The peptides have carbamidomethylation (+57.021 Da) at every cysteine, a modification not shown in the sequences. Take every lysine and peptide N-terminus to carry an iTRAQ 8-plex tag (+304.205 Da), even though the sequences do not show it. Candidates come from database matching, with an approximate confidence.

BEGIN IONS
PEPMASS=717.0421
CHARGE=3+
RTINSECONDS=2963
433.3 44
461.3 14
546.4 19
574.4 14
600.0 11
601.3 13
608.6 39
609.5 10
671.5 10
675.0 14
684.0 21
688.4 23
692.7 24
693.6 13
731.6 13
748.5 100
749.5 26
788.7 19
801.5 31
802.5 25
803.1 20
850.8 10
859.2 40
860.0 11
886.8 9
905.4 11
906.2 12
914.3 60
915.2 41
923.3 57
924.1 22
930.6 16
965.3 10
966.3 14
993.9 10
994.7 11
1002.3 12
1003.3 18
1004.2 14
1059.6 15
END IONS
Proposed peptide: QISDGEREELNLTANR
Chance of being right: 0.99
PTMs: only the fixed ones
Theoretical neutral mass: 2148.1078 Da
Backbone bonds with an ion: 10 of 15
Residues whose order the peaks leave open: S3-D4, G5-E6, T13-R16
Fragment annotation: b1 (433.3), y4 (461.3), b2 (546.4), y5 (574.4), y10^2+ (608.6), b9^2+ (675.0), y6 (688.4), b10^2+ (731.6), b4 (748.5), b4 isotope (749.5), b11^2+ (788.7), y7 (801.5), y15^2+ (859.2), b13-H2O^2+ (886.8), y8 (930.6), y9 (1059.6)

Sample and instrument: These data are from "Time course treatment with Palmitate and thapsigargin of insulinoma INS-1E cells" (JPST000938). The origin of the sample is Rattus rattus. Experimental condition: material: INS-1E insulinoma cells; strain: INS-1E. Peptides were generated by digestion with trypsin. Data were collected with CID fragmentation on LTQ Orbitrap Velos. MS2 resolution: low (0.5 m/z tolerance).